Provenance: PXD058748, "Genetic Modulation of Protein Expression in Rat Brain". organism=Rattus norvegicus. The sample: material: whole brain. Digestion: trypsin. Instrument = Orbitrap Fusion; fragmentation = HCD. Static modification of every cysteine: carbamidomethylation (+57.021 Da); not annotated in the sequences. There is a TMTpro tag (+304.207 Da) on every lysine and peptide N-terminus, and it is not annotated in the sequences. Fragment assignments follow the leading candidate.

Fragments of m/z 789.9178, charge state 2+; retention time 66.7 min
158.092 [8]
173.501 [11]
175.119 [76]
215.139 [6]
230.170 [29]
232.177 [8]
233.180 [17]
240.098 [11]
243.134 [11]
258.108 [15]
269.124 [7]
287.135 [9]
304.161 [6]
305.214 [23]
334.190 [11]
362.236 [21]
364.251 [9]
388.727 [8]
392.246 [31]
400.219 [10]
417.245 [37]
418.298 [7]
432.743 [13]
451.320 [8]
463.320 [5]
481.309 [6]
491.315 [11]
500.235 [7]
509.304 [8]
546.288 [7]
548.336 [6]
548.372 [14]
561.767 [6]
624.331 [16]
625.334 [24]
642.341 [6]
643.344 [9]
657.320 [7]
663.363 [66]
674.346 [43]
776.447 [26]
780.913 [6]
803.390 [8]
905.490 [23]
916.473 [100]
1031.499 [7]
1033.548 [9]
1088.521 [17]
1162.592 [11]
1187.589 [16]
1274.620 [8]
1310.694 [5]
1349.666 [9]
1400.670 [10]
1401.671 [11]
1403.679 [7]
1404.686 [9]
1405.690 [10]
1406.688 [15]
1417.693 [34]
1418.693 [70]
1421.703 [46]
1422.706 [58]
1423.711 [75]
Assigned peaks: {"175.12": "y1 +R", "304.16": "y2 +E", "417.25": "y3 +L", "546.29": "y4 +E", "674.35": "y5 +Q", "803.39": "y6 +E", "916.47": "y7 +I", "1031.50": "y8 +D", "1088.52": "y9 +G", "1187.59": "y10 +V", "392.25": "b1 +S", "491.32": "b2 +V", "548.34": "b3 +G", "663.36": "b4 +D", "776.45": "b5 +I", "905.49": "b6 +E", "1033.55": "b7 +Q", "1162.59": "b8 +E", "158.09": "y1-NH3", "287.14": "y2-NH3", "400.22": "y3-NH3", "657.32": "y5-NH3", "364.25": "a1", "463.32": "a2", "780.91": "precursor-H2O²⁺", "215.14": "int IE-CO", "240.10": "int EQ-H2O", "243.13": "int IE", "258.11": "int EQ", "500.24": "int IEQE", "305.21": "cleaved tag"}
Proposed sequence: SVGDIEQELER
Certainty: 0.99
Formula: C60[13C]7H112N16[15N]2O25 | Theoretical neutral mass: 1577.8222 Da | Explained intensity: 51% | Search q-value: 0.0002 | Source protein: Breakpoint cluster region protein (Bcr, F1LXF1) | Location: 27-37 | Order not shown by the fragments: none